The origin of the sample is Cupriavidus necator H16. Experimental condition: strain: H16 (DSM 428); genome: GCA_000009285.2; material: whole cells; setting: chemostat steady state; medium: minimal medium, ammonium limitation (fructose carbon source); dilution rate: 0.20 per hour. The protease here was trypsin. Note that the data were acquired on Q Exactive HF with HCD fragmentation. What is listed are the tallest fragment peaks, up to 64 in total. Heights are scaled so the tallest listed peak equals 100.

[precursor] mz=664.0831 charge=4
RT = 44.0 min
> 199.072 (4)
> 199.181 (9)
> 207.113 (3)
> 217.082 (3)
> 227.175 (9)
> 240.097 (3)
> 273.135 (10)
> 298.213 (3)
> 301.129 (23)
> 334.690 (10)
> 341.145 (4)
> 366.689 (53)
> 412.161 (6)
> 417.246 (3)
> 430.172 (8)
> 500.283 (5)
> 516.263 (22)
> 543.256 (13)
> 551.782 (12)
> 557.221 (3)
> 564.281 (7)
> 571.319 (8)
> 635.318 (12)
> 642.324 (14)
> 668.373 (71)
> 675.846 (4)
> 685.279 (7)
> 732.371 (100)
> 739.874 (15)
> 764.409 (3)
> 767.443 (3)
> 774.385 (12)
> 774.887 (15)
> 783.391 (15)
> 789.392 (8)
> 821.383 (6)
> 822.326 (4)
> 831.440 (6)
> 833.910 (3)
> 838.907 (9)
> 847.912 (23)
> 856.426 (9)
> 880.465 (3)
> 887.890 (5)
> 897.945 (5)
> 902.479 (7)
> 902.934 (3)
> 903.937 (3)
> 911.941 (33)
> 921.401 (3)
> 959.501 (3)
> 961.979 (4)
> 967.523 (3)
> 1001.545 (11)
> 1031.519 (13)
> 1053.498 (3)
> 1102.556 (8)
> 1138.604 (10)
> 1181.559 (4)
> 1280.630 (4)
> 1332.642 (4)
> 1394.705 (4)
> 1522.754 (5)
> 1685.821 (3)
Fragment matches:
m/z 417.246: y3 +IER
m/z 564.281: y4 +M[Oxidation]
m/z 635.318: y5 +A
m/z 732.371: y6 +P
m/z 366.689: y6^2
m/z 831.440: y7 +V
m/z 959.501: y8 +Q
m/z 301.129: b2 +HY
m/z 430.172: b3 +E
m/z 543.256: b4 +I
m/z 642.324: b5 +V
m/z 789.392: b6 +F
m/z 902.479: b7 +I
m/z 1001.545: b8 +V
m/z 1138.604: b9 +H
m/z 675.846: b11^2 +PD
m/z 739.874: b12^2 +Q
m/z 783.391: b13^2 +S
m/z 847.912: b14^2 +E
m/z 911.941: b15^2 +Q
m/z 500.283: y4-CH4SO
m/z 571.319: y5-CH4SO
m/z 668.373: y6-CH4SO
m/z 334.690: y6-CH4SO^2
m/z 767.443: y7-CH4SO
m/z 412.161: b3-H2O
m/z 774.385: b13-H2O^2
m/z 838.907: b14-H2O^2
m/z 902.934: b15-H2O^2
m/z 273.135: a2
m/z 199.072: internal SE-H2O
m/z 217.082: internal SE
m/z 341.145: internal PDQ
m/z 557.221: internal PDQSE
m/z 685.279: internal PDQSEQ
m/z 774.887: b13-H2O^2+i
Suggested sequence: HYEIVFIVHPDQSEQVPAM[Oxidation]IER
P(correct): 99%
Next best: n/a
Modifications: oxidation on M19
Molecular formula: C119H181N31O36S
Error: +1.0 ppm
Explained intensity: 77%
Bond coverage: 17 of 21
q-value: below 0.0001
Residues the ladder does not order: H1-Y2, P10-D11, I20-R22
Probable second peptide in the scan: LIAPIAM[Oxidation]EEGLR, charge 2, m/z 664.87; its peaks: b2 227.175, b3 298.213, y7 821.383, y9 1031.519, y10 1102.556